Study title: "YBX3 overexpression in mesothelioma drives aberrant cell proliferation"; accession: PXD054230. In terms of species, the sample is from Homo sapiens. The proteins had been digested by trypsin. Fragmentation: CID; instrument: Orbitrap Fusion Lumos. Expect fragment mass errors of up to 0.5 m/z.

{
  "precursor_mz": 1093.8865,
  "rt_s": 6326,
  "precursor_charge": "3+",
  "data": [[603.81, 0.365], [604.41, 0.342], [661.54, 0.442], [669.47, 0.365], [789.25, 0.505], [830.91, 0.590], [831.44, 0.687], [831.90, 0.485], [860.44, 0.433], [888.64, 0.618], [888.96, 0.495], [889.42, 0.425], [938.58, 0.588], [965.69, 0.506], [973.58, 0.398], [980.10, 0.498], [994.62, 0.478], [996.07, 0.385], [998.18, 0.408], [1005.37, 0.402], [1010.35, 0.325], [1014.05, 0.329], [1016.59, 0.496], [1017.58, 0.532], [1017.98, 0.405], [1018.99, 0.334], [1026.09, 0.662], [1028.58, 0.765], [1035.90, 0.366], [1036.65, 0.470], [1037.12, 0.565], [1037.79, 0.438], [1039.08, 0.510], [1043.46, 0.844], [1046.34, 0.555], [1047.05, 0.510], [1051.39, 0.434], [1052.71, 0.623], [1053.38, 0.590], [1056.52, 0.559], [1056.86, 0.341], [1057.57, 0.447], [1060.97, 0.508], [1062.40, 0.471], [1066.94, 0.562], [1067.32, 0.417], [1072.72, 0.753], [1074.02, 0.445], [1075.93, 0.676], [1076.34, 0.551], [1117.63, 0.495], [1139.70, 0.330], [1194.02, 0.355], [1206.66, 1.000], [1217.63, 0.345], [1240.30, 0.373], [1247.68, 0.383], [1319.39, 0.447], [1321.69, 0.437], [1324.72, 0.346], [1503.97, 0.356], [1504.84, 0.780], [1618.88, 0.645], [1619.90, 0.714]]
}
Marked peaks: {"669.47": "y(3)", "830.91": "y(12)(2+)", "860.44": "b(5)", "888.64": "y(13)(2+)", "994.62": "y(6)", "1037.12": "b(16)(2+)", "1117.63": "b(8)", "1206.66": "y(8)", "1321.69": "y(9)", "1618.88": "b(12)", "1619.90": "b(12) 13C"}
Top hit: (tmtpro)-VWGNVGTVEWADPIEDPDPEVM(ox)AK(tmtpro) picked at isotope +1
Confidence in the match: speculative
Runners-up: n/a
Measured neutral mass: 3278.638 Da (M+1 peak)